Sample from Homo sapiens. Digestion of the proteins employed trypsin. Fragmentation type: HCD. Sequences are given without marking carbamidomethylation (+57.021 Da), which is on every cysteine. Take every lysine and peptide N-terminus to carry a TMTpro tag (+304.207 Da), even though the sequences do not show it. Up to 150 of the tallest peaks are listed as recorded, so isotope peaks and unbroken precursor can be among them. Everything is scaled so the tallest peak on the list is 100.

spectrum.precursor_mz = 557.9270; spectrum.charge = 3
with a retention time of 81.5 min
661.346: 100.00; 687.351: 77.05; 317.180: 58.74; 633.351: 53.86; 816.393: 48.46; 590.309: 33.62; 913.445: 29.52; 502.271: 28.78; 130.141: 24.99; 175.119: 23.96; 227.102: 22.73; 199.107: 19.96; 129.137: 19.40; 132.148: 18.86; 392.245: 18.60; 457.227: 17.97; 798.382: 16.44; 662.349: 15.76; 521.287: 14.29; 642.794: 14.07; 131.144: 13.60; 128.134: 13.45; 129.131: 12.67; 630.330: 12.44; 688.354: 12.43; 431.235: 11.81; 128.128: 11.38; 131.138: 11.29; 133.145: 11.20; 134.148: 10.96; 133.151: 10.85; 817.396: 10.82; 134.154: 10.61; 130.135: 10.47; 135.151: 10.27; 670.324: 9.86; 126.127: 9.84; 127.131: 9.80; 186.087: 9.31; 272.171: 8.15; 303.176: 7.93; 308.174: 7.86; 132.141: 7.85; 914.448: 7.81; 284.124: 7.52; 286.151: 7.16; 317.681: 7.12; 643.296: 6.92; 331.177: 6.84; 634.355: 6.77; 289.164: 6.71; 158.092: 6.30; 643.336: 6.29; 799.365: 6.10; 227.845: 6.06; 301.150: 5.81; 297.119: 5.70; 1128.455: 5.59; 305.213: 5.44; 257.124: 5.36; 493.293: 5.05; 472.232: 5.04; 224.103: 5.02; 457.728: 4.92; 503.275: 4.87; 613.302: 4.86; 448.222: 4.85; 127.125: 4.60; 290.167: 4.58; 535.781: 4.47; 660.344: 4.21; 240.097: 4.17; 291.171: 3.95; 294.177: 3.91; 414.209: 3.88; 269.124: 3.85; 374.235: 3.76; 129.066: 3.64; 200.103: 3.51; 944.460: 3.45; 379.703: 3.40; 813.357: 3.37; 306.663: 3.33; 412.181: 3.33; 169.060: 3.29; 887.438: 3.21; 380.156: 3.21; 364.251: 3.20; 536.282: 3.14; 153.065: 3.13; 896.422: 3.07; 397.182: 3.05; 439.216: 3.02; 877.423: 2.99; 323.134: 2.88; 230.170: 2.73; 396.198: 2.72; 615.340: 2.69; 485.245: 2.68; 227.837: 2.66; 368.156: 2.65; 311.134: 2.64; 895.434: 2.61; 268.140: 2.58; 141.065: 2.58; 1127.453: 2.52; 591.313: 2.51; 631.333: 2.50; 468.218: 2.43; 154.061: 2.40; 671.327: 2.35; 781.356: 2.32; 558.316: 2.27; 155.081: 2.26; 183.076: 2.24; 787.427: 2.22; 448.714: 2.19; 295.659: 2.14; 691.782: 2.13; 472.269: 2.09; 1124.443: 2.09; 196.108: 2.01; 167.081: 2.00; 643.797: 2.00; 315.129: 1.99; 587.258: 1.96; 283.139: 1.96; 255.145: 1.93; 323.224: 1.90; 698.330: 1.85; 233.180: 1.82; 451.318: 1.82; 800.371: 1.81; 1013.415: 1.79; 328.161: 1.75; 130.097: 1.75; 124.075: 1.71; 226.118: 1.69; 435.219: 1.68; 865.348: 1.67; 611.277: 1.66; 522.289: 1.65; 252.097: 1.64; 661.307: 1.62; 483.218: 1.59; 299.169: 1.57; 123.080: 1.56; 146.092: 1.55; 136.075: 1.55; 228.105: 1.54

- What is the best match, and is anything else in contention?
  SES[Phospho]APEGQAQQR
ID confidence: 99%

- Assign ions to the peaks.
  126.127 (tag reporter), 127.125 (tag reporter), 127.131 (tag reporter), 128.128 (tag reporter), 128.134 (tag reporter), 129.131 (tag reporter), 129.137 (tag reporter), 130.135 (tag reporter), 130.141 (tag reporter), 131.138 (tag reporter), 131.144 (tag reporter), 132.141 (tag reporter), 132.148 (tag reporter), 133.145 (tag reporter), 133.151 (tag reporter), 134.148 (tag reporter), 134.154 (tag reporter), 135.151 (tag reporter), 158.092 (y1-NH3), 175.119 (y1), 186.087 (int(GQ)), 199.107 (int(PE-CO)), 200.103 (int(QA)), 227.102 (int(PE)), 228.105 (int(PE) M+1), 257.124 (int(QQ)), 284.124 (int(PEG)), 286.151 (y2-NH3), 297.119 (int(EGQ-H2O)), 303.176 (y2), 305.213 (whole tag), 315.129 (int(EGQ)), 328.161 (int(QAQ)), 364.251 (a1), 392.245 (b1), 412.181 (int(PEGQ)), 414.209 (y3-NH3), 431.235 (y3), 448.222 (y8-H2O²⁺), 448.714 (y8-NH3²⁺), 457.227 (y8²⁺), 457.728 (y8²⁺ M+1), 483.218 (int(PEGQA)), 485.245 (y4-NH3), 493.293 (a2), 502.271 (y4), 503.275 (y4 M+1), 521.287 (b2), 522.289 (b2 M+1), 590.309 (b3-H3PO4), 591.313 (b3-H3PO4 M+1), 611.277 (int(PEGQAQ)), 613.302 (y5-NH3), 630.330 (y5), 631.333 (y5 M+1), 661.346 (b4-H3PO4), 662.349 (b4-H3PO4 M+1), 670.324 (y6-NH3), 671.327 (y6-NH3 M+1), 687.351 (y6), 688.354 (y6 M+1), 798.382 (y7-H2O), 799.365 (y7-NH3), 800.371 (y7-NH3 M+1), 816.393 (y7), 817.396 (y7 M+1), 887.438 (b6-H3PO4), 895.434 (y8-H2O), 896.422 (y8-NH3), 913.445 (y8), 914.448 (y8 M+1), 944.460 (b7-H3PO4)

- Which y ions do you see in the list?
  y1, y2, y3, y4, y5, y6, y7 and y8.